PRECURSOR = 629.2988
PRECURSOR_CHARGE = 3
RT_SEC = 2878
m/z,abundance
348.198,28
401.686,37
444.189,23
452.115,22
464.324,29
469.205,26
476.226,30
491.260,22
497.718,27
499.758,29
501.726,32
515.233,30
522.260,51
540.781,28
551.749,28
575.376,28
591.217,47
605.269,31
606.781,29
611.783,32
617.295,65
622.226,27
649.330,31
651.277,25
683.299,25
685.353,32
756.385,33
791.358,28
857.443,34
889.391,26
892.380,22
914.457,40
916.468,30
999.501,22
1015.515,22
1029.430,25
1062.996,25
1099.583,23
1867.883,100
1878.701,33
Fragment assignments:
  515.233 b9++
  683.299 b5
  685.353 y5
  756.385 y6
  857.443 y7
  914.457 y8
  1015.515 y9
ID: YKEDFSTTGTAYFEVK
Estimated confidence: fairly confident, 90%
Monoisotopic mass: 1884.8782 Da | Matched intensity: 17% | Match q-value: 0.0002 | Source protein: Complement C5 (C5, P01031) | Protein's organism: Homo sapiens | Neutral mass: 1884.875 Da

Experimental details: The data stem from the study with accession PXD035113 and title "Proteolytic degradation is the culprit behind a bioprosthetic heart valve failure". Sampled organism(s): Homo sapiens. Proteolysis: trypsin. The instrument was maXis.